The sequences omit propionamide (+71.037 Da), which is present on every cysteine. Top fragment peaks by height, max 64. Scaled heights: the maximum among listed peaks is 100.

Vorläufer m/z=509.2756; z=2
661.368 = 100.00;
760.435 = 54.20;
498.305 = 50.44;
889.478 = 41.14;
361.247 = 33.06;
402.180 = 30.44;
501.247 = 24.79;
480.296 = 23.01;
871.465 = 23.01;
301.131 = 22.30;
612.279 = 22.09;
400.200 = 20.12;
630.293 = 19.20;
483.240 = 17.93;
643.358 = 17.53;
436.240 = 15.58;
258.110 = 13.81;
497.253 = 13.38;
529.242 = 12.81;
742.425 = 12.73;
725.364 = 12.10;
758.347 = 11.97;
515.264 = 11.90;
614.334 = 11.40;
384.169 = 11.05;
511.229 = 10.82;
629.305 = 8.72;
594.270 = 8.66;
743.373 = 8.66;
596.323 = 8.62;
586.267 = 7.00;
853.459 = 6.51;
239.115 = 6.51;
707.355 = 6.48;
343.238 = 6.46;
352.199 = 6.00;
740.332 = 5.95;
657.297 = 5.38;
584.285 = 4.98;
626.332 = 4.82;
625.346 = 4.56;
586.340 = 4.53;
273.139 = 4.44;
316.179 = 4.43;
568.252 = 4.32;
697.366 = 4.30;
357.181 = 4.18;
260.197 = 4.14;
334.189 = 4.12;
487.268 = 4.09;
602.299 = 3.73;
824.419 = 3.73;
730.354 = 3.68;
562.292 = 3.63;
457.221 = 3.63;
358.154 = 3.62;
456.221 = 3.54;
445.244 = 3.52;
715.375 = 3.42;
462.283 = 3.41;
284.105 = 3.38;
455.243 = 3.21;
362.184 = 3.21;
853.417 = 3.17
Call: GAEVYHTLK
Match probability: 99%
Alternative assignments: n/a
Modified residues: none
Formula: C46H72N12O14
Calculated monoisotopic mass: 1016.5291 Da
Matched intensity: 72%
Cleavages seen: 6 of 8
Neutral mass: 1016.537 Da
Residues the ladder does not order: G1-A2, L8-K9
Annotation:
661.368 = 100.00 [y(5)+];
760.435 = 54.20 [y(6)+];
498.305 = 50.44 [y(4)+];
889.478 = 41.14 [y(7)+];
361.247 = 33.06 [y(3)+];
402.180 = 30.44 [int(YHT)];
501.247 = 24.79 [int(VYHT)];
480.296 = 23.01 [y(4)-H2O+];
871.465 = 23.01 [y(7)-H2O+];
301.131 = 22.30 [int(YH)];
612.279 = 22.09 [unknown];
400.200 = 20.12 [int(VYH)];
630.293 = 19.20 [unknown];
483.240 = 17.93 [unknown];
643.358 = 17.53 [y(5)-H2O+];
436.240 = 15.58 [y(7)-H2O++];
258.110 = 13.81 [b(3)+];
497.253 = 13.38 [unknown];
529.242 = 12.81 [int(EVYH)];
742.425 = 12.73 [y(6)-H2O+];
725.364 = 12.10 [unknown];
758.347 = 11.97 [b(7)+];
515.264 = 11.90 [int(YHTL)];
614.334 = 11.40 [unknown];
384.169 = 11.05 [int(YHT-H2O)];
511.229 = 10.82 [unknown];
629.305 = 8.72 [a(6)+];
594.270 = 8.66 [unknown];
743.373 = 8.66 [unknown];
596.323 = 8.62 [unknown];
586.267 = 7.00 [unknown];
853.459 = 6.51 [unknown];
239.115 = 6.51 [int(HT)];
707.355 = 6.48 [unknown];
343.238 = 6.46 [y(3)-H2O+];
352.199 = 6.00 [int(HTL)];
740.332 = 5.95 [b(7)-H2O+];
657.297 = 5.38 [b(6)+];
584.285 = 4.98 [unknown];
626.332 = 4.82 [unknown];
625.346 = 4.56 [unknown];
586.340 = 4.53 [unknown];
273.139 = 4.44 [unknown];
316.179 = 4.43 [unknown];
568.252 = 4.32 [unknown];
697.366 = 4.30 [unknown];
357.181 = 4.18 [b(4)+];
260.197 = 4.14 [y(2)+];
334.189 = 4.12 [int(HTL-H2O)];
487.268 = 4.09 [unknown];
602.299 = 3.73 [unknown];
824.419 = 3.73 [unknown];
730.354 = 3.68 [a(7)+];
562.292 = 3.63 [unknown];
457.221 = 3.63 [unknown];
358.154 = 3.62 [unknown];
456.221 = 3.54 [unknown];
445.244 = 3.52 [y(7)++];
715.375 = 3.42 [unknown];
462.283 = 3.41 [unknown];
284.105 = 3.38 [unknown];
455.243 = 3.21 [unknown];
362.184 = 3.21 [unknown];
853.417 = 3.17 [b(8)-H2O+]

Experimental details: The origin of the sample is Homo sapiens. The peptides result from digestion with trypsin. Run on timsTOF Pro.